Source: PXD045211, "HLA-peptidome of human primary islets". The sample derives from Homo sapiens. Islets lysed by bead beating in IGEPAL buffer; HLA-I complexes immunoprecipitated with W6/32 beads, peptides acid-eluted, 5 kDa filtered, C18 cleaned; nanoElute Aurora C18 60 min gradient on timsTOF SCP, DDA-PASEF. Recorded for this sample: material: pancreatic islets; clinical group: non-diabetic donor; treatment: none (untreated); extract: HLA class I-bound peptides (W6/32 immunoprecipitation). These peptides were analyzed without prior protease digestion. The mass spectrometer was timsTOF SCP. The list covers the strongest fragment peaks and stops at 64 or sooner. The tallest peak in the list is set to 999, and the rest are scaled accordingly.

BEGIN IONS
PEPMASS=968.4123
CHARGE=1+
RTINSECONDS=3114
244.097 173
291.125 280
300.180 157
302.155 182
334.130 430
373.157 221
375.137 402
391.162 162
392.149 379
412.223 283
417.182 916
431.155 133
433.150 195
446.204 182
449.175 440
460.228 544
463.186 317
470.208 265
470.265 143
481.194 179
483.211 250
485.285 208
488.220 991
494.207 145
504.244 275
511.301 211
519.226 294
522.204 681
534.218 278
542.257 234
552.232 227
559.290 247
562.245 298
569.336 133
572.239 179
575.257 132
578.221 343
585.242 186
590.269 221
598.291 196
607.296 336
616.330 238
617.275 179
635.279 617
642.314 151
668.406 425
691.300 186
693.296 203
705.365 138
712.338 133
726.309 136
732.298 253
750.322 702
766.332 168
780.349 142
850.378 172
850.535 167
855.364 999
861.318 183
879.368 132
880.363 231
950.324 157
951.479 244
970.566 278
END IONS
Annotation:
302.155 → b(3)
334.130 → y(3)
392.149 → internal FDE
417.182 → b(4)
449.175 → internal DAFD
460.228 → a(5)
463.186 → y(4)-H2O
470.208 → b(5)-H2O
481.194 → y(4)
488.220 → b(5)
534.218 → y(5)-H2O
552.232 → y(5)
607.296 → a(6)
617.275 → b(6)-H2O
635.279 → b(6)
732.298 → b(7)-H2O
750.322 → b(7)
780.349 → y(7)
879.368 → b(8)
Assignment: GMIDAFDEA
Chance of being right: 99%
Modifications: none
Monoisotopic mass: 967.3957 Da
Bond coverage: 7 of 8
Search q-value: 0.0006
From protein: Serpin B8 (SERPINB8, P50452)